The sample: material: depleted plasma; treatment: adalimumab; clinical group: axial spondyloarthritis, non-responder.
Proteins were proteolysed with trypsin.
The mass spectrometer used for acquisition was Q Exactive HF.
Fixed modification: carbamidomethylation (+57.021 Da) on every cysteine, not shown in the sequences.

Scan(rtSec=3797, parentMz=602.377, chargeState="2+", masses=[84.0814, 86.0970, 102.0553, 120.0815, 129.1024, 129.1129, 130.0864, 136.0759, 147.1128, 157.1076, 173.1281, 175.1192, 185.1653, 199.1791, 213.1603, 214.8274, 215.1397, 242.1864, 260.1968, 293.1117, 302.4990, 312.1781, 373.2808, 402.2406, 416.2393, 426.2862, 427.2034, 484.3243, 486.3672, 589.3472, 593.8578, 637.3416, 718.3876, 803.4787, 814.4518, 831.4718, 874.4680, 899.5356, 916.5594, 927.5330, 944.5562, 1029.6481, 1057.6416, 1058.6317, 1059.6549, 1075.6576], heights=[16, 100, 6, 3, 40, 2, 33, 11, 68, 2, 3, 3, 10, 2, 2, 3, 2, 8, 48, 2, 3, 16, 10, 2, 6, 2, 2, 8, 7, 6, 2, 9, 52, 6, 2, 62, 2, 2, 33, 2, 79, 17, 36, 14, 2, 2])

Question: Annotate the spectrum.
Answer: 147.11: y1 | 260.20: y2 | 373.28: y3 | 486.37: y4 | 426.29: b4 | 589.35: b5 | 718.39: b6 | 831.47: b7 | 416.24: b7++ | 944.56: b8 | 1057.64: b9 | 129.10: y1-H2O | 130.09: y1-NH3 | 242.19: y2-H2O | 814.45: b7-NH3 | 927.53: b8-NH3 | 129.11: a1 | 803.48: a7 | 916.56: a8 | 1029.65: a9 | 593.86: parent-NH3++ | 293.11: internal-YE | 84.08: immonium K-NH3 | 86.10: immonium L/I | 102.06: immonium E | 136.08: immonium Y

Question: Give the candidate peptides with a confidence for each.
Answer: RLGVYELLLK
ID confidence: 99%

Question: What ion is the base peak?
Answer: What appears at m/z 86.0970 is immonium L/I, namely the immonium ion of leucine or isoleucine.

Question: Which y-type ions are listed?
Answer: y1, y2, y3 and y4.

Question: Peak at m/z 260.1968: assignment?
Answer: m/z 260.1968 is assigned as y2, that is, the last 2 residues (LK), charge 1+.

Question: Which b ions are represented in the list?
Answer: b4, b5, b6, b7, b8 and b9.